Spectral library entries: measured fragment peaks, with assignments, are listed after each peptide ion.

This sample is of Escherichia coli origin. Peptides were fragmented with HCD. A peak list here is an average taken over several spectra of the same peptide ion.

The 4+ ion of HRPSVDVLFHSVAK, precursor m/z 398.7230
[
110.07 (1.00) (Imm-H)
115.09 (0.04)
120.08 (0.77) (Imm-F)
129.10 (0.34) (y1-H2O)
130.09 (0.23) (y1-NH3)
136.08 (0.05)
140.08 (0.02)
141.10 (0.02)
142.12 (0.09)
143.12 (0.11) (internal-VA-CO)
147.11 (0.21) (y1)
159.11 (0.07) (y3++)
171.11 (0.06) (internal-VA)
175.12 (0.13)
185.16 (0.08)
187.11 (0.11) (b3-H2O++)
187.14 (0.18)
200.14 (0.07) (y2-H2O)
201.12 (0.02) (y2-NH3)
218.15 (0.16) (y2)
225.10 (0.05) (internal-HS)
233.17 (0.01)
271.16 (0.03) (y5++)
275.17 (0.05)
277.14 (0.05) (b2-NH3)
285.13 (0.04) (internal-FH)
294.17 (0.05) (b2)
317.22 (0.04) (y3)
346.68 (0.20) (b6++)
372.16 (0.01) (internal-FHS)
395.20 (0.03) (internal-HSVA)
396.21 (0.11) (b7++)
404.25 (0.14) (y4)
460.24 (0.02) (b4-H2O)
478.25 (0.02) (b4)
541.31 (0.08) (y5)
581.29 (0.33)
688.38 (0.04) (y6)
692.34 (0.22) (b6)
791.42 (0.17) (b7)
904.50 (0.12) (b8)
]
P(correct): 99%

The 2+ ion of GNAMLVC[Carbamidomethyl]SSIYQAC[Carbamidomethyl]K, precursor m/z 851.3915
[
120.08 (0.10)
127.05 (0.11)
129.10 (0.20) (y1-H2O)
130.09 (0.10) (y1-NH3)
133.04 (0.14) (Imm-C(cam))
136.06 (0.23)
136.08 (0.23) (Imm-Y)
147.11 (0.18) (y1)
152.06 (0.20)
155.04 (0.16) (b2-NH3)
159.08 (0.08)
172.07 (0.79) (b2)
175.09 (0.08) (internal-AM-CO)
175.12 (0.14)
185.16 (0.21) (internal-LV-CO)
198.09 (0.15)
200.10 (0.06) (internal-QA)
201.12 (0.08) (internal-SI)
203.08 (0.11) (internal-AM)
213.16 (0.10) (internal-LV)
217.14 (0.14) (internal-ML-CO)
226.08 (0.11) (b3-NH3)
226.12 (0.07)
240.13 (0.07)
243.11 (1.00) (b3)
244.09 (0.07)
245.13 (0.10) (internal-ML)
248.07 (0.09) (internal-C[Carbamidomethyl]S)
260.11 (0.08) (internal-VC[Carbamidomethyl])
270.14 (0.07)
281.12 (0.39)
285.16 (0.06)
292.13 (0.18) (internal-YQ)
297.16 (0.09)
298.15 (0.15)
307.14 (0.35) (y2)
311.17 (0.16)
316.17 (0.08) (internal-AML)
317.09 (0.15) (internal-C[Carbamidomethyl]SS-H2O)
335.10 (0.08) (internal-C[Carbamidomethyl]SS)
356.19 (0.09)
357.12 (0.17) (b4-NH3)
363.17 (0.08) (internal-YQA)
374.15 (0.13) (b4)
378.18 (0.34) (y3)
380.19 (0.08)
394.21 (0.15)
411.23 (0.08)
430.17 (0.11)
442.21 (0.07)
470.21 (0.13) (b5-NH3)
487.23 (0.09) (b5)
488.23 (0.10) (y4-H2O)
489.21 (0.17) (y4-NH3)
506.24 (0.17) (y4)
651.31 (0.08)
669.30 (0.33) (y5)
782.38 (0.07) (y6)
869.42 (0.09) (y7)
892.45 (0.07)
956.45 (0.16) (y8)
1116.48 (0.37) (y9)
1215.55 (0.30) (y10)
1328.63 (0.11) (y11)
]
P(correct): 99%

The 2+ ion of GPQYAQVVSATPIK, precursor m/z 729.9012
[
101.07 (1.00) (Imm-Q)
124.53 (0.22)
124.54 (0.14)
124.54 (0.27)
124.56 (0.19)
124.56 (0.27)
124.57 (0.42)
124.57 (0.16)
124.58 (0.30)
124.59 (0.49)
124.60 (0.51)
127.09 (0.42) (a2)
129.10 (0.24) (y1-H2O)
136.08 (0.17) (Imm-Y)
147.11 (0.32) (y1)
155.08 (0.32) (b2)
157.13 (0.12)
171.11 (0.15)
172.11 (0.19)
175.12 (0.11)
183.15 (0.15)
185.13 (0.22)
186.09 (0.17)
186.12 (0.12)
211.14 (0.13)
226.12 (0.33)
228.13 (0.11)
260.20 (0.26) (y2)
265.13 (0.11) (b3-H2O)
279.13 (0.12)
283.14 (0.46) (b3)
285.16 (0.34)
299.17 (0.15) (internal-AQV)
301.79 (0.45)
356.19 (0.21)
357.25 (0.71) (y3)
359.27 (0.14)
370.21 (0.44)
398.24 (0.13) (internal-AQVV)
418.21 (0.19) (a4)
425.26 (0.15)
441.28 (0.17)
442.29 (0.32)
446.20 (0.23) (b4)
452.25 (0.27)
453.25 (0.41)
458.30 (0.25) (y4)
469.28 (0.51)
470.28 (0.80)
474.31 (0.18)
517.24 (0.14) (b5)
538.34 (0.12)
544.35 (0.11)
545.35 (0.29)
566.34 (0.14)
583.36 (0.16)
615.35 (0.18)
616.37 (0.34) (y6)
712.44 (0.11)
715.43 (0.39) (y7)
814.50 (0.34) (y8)
942.56 (0.32) (y9)
1013.60 (0.54) (y10)
1176.66 (0.40) (y11)
]
P(correct): 99%